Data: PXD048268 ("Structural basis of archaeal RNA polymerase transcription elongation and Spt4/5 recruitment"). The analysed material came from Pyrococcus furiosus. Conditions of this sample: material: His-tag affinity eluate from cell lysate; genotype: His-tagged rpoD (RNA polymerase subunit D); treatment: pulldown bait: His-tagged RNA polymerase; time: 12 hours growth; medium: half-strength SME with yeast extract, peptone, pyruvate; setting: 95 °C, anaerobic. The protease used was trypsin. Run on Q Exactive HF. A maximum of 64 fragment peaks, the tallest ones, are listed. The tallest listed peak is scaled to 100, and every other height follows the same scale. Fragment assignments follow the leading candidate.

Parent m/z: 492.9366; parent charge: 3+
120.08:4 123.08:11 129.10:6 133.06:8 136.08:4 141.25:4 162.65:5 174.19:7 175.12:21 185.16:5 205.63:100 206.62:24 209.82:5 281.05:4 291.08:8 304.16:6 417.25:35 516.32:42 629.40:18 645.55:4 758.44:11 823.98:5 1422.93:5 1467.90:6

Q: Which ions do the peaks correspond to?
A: 175.12 y1; 304.16 y2; 417.25 y3; 516.32 y4; 629.40 y5; 758.44 y6

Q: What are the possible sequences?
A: TTNTSTIEIVLER
Estimated probability: 99%
Could also be: nothing close

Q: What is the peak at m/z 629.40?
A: Identity of m/z 629.40: y5 - the last 5 residues (IVLER), charge 1+.

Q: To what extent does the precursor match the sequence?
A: Calculation gives m/z 492.9350, hence an error of +3.3 ppm.

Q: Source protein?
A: DNA/RNA-binding protein Alba (albA, Q8TZV1), residues 79 to 91.